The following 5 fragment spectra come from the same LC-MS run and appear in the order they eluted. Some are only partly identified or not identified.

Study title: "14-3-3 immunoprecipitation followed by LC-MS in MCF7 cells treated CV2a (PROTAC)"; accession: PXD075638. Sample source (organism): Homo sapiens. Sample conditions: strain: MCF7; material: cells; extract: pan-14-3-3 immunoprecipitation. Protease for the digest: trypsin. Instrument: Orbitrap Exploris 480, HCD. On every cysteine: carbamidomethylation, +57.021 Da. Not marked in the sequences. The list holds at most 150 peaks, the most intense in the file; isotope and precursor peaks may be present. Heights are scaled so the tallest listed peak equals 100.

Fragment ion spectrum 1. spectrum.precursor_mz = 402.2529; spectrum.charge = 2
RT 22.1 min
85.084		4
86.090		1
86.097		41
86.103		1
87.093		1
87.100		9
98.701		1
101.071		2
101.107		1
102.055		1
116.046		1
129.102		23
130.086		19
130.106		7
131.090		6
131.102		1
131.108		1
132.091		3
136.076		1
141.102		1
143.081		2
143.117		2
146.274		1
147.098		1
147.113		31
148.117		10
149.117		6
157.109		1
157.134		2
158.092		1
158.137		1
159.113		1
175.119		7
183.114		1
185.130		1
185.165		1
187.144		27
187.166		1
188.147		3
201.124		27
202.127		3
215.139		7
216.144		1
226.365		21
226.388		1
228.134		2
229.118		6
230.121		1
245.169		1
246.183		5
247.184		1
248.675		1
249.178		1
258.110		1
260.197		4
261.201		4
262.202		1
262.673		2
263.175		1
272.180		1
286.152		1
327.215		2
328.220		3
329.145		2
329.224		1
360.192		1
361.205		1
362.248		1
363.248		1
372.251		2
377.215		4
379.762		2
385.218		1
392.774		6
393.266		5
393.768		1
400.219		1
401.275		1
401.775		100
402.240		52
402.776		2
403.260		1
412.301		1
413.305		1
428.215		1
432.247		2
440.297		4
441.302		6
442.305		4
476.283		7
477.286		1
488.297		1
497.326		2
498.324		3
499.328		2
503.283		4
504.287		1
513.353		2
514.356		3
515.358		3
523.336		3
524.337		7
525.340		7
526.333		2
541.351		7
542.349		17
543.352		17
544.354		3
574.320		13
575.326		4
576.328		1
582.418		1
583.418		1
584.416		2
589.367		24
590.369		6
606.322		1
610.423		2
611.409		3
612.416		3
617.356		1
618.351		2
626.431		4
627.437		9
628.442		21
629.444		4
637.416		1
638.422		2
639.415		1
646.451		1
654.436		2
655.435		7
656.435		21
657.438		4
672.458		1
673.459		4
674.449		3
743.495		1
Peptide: none found
Measured neutral mass: 802.491 Da

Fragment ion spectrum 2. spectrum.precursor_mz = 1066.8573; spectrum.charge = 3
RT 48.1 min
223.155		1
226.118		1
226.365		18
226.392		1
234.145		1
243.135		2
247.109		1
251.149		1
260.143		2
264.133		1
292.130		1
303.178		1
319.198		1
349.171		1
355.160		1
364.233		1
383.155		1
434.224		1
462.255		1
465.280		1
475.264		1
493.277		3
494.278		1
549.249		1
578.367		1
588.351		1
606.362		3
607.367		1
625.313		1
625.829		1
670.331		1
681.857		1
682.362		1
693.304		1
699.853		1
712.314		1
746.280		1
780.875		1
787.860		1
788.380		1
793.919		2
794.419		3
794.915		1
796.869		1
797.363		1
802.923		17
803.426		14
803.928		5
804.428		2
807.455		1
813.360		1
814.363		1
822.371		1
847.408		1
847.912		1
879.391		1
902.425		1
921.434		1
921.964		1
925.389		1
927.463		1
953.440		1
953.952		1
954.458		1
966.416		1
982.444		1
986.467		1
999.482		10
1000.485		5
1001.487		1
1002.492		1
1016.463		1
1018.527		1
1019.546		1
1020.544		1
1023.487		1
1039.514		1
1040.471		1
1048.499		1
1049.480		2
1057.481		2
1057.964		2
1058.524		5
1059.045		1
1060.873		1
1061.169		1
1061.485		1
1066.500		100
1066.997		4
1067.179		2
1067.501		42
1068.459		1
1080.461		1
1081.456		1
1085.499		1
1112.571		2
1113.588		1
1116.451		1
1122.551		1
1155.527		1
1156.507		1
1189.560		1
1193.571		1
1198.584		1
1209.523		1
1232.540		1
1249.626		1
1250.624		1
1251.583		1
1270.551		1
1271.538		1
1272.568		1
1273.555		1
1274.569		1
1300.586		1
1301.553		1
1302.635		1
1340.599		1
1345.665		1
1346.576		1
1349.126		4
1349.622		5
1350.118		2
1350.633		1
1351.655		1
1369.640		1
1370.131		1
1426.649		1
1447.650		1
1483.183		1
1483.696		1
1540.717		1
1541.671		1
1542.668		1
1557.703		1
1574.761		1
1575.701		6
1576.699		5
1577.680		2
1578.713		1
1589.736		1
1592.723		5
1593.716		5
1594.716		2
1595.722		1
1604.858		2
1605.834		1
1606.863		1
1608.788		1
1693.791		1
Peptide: none found
Measured neutral mass: 3197.550 Da

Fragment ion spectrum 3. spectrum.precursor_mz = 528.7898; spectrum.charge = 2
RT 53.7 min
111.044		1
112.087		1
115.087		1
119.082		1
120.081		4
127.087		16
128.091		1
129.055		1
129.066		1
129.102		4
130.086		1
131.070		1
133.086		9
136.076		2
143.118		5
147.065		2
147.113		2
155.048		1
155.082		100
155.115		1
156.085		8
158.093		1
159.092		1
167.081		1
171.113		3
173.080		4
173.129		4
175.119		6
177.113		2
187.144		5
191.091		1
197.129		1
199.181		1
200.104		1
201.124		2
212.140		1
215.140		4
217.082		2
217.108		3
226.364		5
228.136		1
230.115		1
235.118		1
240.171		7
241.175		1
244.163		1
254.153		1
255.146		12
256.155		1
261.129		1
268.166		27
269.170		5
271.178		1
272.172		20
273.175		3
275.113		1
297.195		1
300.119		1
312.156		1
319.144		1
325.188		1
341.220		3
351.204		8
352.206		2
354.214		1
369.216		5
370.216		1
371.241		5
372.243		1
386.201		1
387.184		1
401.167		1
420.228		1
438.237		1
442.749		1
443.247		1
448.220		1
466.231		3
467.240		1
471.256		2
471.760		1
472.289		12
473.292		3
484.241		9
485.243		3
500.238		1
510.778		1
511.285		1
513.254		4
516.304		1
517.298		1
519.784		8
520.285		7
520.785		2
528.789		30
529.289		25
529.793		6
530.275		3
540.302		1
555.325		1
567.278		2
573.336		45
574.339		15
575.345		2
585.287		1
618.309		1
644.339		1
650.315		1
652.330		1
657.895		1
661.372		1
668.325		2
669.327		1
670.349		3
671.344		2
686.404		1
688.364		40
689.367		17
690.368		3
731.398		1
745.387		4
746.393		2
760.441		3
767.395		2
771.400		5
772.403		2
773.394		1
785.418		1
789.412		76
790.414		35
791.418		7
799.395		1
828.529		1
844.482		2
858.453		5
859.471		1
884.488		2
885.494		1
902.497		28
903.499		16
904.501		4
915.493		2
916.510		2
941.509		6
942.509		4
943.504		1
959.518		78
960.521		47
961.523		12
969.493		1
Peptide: not identified
Measured neutral mass: 1055.565 Da

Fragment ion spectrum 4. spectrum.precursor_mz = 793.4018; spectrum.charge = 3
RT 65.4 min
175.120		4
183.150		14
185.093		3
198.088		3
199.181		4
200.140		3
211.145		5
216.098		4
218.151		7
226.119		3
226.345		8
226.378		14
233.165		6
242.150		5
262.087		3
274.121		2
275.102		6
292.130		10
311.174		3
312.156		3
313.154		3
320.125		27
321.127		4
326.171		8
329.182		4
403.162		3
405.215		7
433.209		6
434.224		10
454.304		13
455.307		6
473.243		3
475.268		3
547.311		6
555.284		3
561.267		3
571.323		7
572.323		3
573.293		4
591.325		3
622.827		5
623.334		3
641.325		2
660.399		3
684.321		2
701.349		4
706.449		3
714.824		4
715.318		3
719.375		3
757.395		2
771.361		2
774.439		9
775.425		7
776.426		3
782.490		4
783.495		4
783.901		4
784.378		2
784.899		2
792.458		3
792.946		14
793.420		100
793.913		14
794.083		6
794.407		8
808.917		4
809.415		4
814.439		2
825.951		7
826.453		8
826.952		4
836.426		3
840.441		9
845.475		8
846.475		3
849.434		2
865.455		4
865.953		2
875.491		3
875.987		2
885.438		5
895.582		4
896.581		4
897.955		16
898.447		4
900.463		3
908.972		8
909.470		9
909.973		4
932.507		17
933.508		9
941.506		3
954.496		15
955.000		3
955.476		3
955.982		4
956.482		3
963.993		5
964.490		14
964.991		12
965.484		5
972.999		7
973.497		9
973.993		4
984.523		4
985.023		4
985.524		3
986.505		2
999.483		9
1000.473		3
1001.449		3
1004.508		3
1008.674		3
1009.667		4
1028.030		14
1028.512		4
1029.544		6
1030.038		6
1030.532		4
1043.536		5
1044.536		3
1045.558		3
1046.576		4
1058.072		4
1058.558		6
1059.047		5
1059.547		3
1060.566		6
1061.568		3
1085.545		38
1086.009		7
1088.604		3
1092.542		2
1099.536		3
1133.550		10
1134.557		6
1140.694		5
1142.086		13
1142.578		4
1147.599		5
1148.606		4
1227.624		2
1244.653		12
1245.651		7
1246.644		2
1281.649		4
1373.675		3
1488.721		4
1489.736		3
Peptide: no peptide assigned
Measured neutral mass: 2377.184 Da

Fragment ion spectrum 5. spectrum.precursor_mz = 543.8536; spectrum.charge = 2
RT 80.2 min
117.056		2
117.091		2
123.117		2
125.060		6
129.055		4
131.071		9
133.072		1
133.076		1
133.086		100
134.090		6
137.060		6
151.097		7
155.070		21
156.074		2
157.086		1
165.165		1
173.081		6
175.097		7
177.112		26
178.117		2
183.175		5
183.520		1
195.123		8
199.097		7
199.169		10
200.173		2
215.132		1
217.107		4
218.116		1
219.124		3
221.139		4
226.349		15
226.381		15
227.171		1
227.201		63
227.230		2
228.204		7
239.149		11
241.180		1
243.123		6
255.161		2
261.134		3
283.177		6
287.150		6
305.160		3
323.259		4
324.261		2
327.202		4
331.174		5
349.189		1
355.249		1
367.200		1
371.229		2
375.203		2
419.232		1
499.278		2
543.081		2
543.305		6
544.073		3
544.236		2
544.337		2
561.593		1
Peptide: no confident match
Measured neutral mass: 1085.693 Da